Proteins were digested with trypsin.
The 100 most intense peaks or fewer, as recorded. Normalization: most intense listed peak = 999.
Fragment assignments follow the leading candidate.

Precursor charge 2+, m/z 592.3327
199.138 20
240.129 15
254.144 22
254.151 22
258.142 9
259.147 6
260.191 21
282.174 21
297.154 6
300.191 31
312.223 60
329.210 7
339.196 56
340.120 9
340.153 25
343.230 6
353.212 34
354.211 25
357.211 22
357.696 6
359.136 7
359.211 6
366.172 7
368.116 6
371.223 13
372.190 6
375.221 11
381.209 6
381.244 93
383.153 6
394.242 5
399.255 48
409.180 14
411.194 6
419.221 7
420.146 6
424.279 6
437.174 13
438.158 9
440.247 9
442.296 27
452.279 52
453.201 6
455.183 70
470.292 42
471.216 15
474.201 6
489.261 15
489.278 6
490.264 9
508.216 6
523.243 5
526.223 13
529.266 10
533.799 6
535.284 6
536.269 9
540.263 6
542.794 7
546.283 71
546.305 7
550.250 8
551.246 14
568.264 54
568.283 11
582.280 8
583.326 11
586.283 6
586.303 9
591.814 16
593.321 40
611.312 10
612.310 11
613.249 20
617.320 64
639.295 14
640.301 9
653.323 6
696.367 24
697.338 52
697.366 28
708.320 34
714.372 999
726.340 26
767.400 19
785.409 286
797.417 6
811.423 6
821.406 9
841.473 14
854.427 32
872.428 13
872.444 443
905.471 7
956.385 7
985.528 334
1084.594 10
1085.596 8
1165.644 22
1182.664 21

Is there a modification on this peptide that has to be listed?
No.

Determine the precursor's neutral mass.
Subtract 1.00728 from the m/z and multiply the result by 2: 1182.651 Da.

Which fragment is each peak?
260.191: y2+
297.154: internal APAG
300.191: internal VIS
312.223: b3+
357.211: y3-H2O+
357.696: y7++
371.223: internal VISA
375.221: y3+
381.244: b4-H2O+
399.255: b4+
442.296: a5+
452.279: b5-H2O+
455.183: internal PAGND
470.292: b5+
489.261: y4+
490.264: y4+ M+1
529.266: y5-NH3+
533.799: y11-H2O++
542.794: y11++
546.283: y5+
568.264: internal PAGNDL
583.326: precursor-H2O++
617.320: y6+
696.367: y7-H2O+
697.338: y7-NH3+
714.372: y7+
767.400: y8-H2O+
785.409: y8+
854.427: y9-H2O+
872.444: y9+
985.528: y10+
1084.594: y11+
1085.596: y11+ M+1

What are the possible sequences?
VVISAPAGNDLK (99%)